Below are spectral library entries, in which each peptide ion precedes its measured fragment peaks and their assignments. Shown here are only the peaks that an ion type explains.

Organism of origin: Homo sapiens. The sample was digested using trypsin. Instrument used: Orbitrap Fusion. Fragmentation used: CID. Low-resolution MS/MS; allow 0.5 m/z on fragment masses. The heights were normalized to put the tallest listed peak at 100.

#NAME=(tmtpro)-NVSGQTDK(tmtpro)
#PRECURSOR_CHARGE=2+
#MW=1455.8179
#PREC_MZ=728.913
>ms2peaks
419.30 (35) <b1>
451.36 (87) <y1>
452.29 (14) <y1 isotope>
490.36 (13) <a2>
518.36 (30) <b2>
519.37 (8) <b2 isotope>
566.40 (14) <y2>
605.43 (21) <b3>
649.45 (9) <y3-H2O>
662.44 (9) <b4>
667.39 (21) <y3>
719.84 (40) <precursor-H2O++>
778.48 (6) <y4-NH3>
790.45 (21) <b5>
791.54 (7) <b5 isotope>
795.51 (6) <y4>
852.52 (24) <y5>
853.51 (9) <y5 isotope>
891.60 (10) <b6>
939.58 (54) <y6>
940.54 (16) <y6 isotope>
1006.58 (100) <b7>
1007.58 (38) <b7 isotope>
1038.65 (24) <y7>
1039.62 (10) <y7 isotope>
How sure: 0.99

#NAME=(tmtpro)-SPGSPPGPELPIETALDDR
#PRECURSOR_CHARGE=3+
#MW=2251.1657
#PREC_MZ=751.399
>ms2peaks
392.31 (5) <b1>
515.46 (12) <y9++>
589.42 (4) <y5>
612.47 (65) <b10++>
615.34 (4) <b4-H2O>
633.36 (48) <b4>
634.32 (12) <b4 isotope>
684.94 (11) <y12++>
690.47 (5) <y6>
730.45 (6) <b5>
762.00 (4) <y14++>
810.66 (100) <y15++>
854.18 (4) <y16++>
884.53 (8) <b7>
1029.56 (31) <y9>
1030.54 (15) <y9 isotope>
1223.64 (6) <b10>
How sure: 0.99

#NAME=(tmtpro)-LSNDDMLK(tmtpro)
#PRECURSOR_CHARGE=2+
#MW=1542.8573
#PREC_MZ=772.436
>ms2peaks
418.33 (24) <b1>
451.33 (82) <y1>
564.38 (33) <y2>
695.54 (82) <y3>
734.46 (62) <b4>
735.48 (21) <b4 isotope>
763.29 (100) <precursor-H2O++>
810.61 (48) <y4>
811.47 (20) <y4 isotope>
849.51 (82) <b5>
980.53 (27) <b6>
1093.60 (51) <b7>
1126.66 (40) <y7>
How sure: 0.98

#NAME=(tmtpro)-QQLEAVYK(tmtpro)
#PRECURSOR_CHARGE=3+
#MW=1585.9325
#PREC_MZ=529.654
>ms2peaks
402.39 (5) <b4++>
437.71 (18) <b5++>
451.35 (34) <y1>
452.32 (8) <y1 isotope>
487.44 (100) <b6++>
568.93 (40) <b7++>
614.43 (46) <y2>
615.46 (14) <y2 isotope>
874.55 (7) <b5>
875.56 (2) <b5 isotope>
973.54 (2) <b6>
How sure: 0.99

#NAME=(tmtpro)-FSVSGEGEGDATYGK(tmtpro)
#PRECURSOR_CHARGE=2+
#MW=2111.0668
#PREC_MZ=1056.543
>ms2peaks
451.50 (12) <y1>
452.31 (19) <b1>
508.33 (33) <y2 or y7++>
539.36 (16) <b2>
620.29 (9) <b3-H2O>
638.38 (20) <b3>
671.40 (36) <y3>
725.48 (18) <b4>
772.51 (15) <y4>
782.45 (9) <b5>
843.55 (89) <y5>
844.60 (17) <y5 isotope>
911.52 (59) <b6>
912.49 (16) <b6 isotope>
968.44 (6) <b7>
1015.54 (43) <y7>
1016.61 (8) <y7 isotope>
1047.63 (33) <precursor-H2O++>
1097.57 (46) <b8>
1098.51 (15) <b8 isotope>
1144.72 (7) <y8>
1201.66 (61) <y9>
1202.66 (16) <y9 isotope>
1269.63 (100) <b10>
1270.67 (23) <b10 isotope>
1330.73 (9) <y10>
1340.70 (23) <b11>
1387.73 (25) <y11>
1388.77 (6) <y11 isotope>
1423.79 (9) <b12-H2O>
1441.80 (25) <b12>
1474.80 (38) <y12>
1475.75 (14) <y12 isotope>
1573.77 (8) <y13>
1604.78 (17) <b13>
1605.70 (6) <b13 isotope>
1660.86 (27) <y14>
1661.85 (19) <b14>
How sure: 0.99